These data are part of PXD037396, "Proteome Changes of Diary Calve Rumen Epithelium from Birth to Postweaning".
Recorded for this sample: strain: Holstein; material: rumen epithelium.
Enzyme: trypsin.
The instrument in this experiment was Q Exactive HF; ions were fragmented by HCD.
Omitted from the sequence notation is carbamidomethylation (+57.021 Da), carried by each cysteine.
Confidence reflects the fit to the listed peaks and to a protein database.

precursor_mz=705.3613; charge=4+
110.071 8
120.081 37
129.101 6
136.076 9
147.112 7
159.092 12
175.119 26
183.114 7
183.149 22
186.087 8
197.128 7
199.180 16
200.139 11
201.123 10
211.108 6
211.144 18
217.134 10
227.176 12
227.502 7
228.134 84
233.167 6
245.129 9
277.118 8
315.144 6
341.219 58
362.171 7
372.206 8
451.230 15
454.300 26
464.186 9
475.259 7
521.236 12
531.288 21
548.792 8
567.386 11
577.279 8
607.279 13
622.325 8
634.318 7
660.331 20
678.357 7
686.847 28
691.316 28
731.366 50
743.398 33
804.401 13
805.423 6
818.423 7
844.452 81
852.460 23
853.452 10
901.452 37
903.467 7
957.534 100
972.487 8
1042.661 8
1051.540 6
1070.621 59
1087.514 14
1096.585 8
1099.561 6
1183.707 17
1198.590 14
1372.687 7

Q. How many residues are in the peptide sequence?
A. 24 amino acid residues.

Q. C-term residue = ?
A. R (arginine).

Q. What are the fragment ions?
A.
ion	m/z
y1	175.119
y3	464.186
y4	577.279
y5	691.316
y6	804.401
y7	901.452
y7++	451.230
y8	972.487
y9	1087.514
b8	852.460
b9++	475.259
b10	1096.585
b10++	548.792
b11++	622.325
b12	1372.687
b12++	686.847
b13++	743.398
int(LNI)	341.219
int(FVD)	362.171
int(PFFE)	521.236
int(PFFEI)	634.318
H immonium	110.071
F immonium	120.081

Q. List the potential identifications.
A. KIHESSGLPFFEIFVDAPLNICER, high

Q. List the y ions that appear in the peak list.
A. y1, y3, y4, y5, y6, y7, y8 and y9.